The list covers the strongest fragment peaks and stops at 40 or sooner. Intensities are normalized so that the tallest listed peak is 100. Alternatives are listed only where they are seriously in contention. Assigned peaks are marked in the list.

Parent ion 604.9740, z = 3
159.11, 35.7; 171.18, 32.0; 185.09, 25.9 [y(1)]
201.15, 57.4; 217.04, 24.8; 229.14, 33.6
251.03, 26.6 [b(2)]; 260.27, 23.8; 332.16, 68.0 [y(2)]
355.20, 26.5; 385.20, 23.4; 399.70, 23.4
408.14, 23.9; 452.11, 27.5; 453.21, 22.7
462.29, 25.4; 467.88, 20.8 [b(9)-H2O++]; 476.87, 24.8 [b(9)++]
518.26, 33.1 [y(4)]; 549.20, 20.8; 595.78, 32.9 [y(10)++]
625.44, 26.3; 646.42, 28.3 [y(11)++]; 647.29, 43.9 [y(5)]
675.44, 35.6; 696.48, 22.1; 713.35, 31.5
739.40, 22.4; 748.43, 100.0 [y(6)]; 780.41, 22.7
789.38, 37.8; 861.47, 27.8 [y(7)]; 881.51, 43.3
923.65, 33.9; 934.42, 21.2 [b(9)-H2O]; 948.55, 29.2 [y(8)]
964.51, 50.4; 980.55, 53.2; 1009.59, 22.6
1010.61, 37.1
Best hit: LHLGTTQNSLTEADFR[Label:13C(6)15N(4)], 99%
Theoretical neutral mass: 1811.9041 Da
Explained intensity: 36%
Bond coverage: 10 of 15
Observed mass: 1811.900 Da
Order taken from the database: L1-H2, L3-T5, Q7-N8, A13-D14

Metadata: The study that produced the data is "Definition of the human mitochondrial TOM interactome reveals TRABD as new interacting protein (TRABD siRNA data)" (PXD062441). The sample material stems from Homo sapiens. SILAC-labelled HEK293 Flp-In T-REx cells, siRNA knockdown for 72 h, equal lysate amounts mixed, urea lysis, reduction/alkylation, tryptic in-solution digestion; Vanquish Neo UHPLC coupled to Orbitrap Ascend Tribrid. The sample was digested using trypsin. Acquired on Orbitrap Ascend with HCD. Expect fragment mass errors of up to 0.5 m/z.